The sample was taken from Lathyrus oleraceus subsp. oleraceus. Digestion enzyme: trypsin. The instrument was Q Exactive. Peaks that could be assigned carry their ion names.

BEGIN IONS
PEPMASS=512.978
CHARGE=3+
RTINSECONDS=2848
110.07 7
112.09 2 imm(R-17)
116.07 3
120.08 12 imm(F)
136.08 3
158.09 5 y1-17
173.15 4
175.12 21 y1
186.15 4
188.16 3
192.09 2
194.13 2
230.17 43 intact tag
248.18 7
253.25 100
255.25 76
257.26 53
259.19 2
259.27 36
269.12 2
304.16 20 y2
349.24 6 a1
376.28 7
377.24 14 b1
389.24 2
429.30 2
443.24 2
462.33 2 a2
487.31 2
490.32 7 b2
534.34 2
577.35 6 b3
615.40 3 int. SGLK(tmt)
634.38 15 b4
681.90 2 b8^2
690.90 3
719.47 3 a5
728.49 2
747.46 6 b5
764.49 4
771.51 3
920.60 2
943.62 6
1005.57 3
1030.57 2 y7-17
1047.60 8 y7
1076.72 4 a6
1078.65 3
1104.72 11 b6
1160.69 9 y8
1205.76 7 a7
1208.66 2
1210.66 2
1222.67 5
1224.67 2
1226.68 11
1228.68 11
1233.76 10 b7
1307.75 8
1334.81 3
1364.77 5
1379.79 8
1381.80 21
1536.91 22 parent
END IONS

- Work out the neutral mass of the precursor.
  1535.912 Da [(m/z − 1.00728) × 3].

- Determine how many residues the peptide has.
  9 amino acid residues.

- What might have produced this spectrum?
  1. (tmt)-FLSGLK(tmt)EER (confidence 99%)

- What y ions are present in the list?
  y1, y2, y7 and y8.

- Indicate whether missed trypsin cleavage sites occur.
  The chain stayed uncut after K6, which makes 1.

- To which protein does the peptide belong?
  6-phosphogluconate dehydrogenase, decarboxylating (KIW84_070766, A0A9D4VGJ8, Pisum sativum), residues 294 to 302.

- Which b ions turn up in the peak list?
  b1, b2, b3, b4, b5, b6, b7 and b8.